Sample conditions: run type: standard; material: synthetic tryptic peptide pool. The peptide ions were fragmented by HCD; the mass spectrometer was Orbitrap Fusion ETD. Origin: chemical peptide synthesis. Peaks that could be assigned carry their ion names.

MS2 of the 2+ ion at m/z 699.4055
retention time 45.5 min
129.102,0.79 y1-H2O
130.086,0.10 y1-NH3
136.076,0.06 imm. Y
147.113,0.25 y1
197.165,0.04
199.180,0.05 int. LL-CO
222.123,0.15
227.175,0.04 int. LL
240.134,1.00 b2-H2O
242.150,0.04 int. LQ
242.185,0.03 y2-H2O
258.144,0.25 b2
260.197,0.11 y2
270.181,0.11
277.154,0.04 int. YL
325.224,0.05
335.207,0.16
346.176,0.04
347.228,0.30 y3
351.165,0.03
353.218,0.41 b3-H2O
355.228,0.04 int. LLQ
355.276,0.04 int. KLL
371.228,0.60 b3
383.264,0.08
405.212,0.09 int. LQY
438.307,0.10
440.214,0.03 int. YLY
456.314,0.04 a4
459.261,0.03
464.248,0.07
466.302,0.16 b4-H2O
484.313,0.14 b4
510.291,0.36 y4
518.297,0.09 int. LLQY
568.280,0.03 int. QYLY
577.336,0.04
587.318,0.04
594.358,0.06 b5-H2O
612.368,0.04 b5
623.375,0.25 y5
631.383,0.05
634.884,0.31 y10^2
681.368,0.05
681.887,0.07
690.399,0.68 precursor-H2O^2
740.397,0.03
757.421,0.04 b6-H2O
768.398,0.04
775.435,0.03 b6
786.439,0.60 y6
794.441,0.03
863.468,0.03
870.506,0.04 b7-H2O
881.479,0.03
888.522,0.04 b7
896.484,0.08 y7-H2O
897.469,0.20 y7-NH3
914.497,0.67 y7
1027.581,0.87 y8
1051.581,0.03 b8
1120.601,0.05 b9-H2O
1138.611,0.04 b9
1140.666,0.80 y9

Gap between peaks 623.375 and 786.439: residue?
Gap of 163.064 observed, consistent with residue mass 163.063 for tyrosine (Y).

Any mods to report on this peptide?
None to report.

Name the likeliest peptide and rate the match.
1. EKLLQYLYSLK, probability 0.99

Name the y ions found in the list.
y1, y2, y3, y4, y5, y6, y7, y8, y9 and y10.

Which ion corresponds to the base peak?
The peak at m/z 240.134 is assigned to b2-H2O, which represents the first 2 residues (EK), charge 1+ after loss of water.

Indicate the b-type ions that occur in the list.
b2, b3, b4, b5, b6, b7, b8 and b9.

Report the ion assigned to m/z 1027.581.
Ion y8 is the peak at m/z 1027.581: the last 8 residues (LQYLYSLK), charge 1+.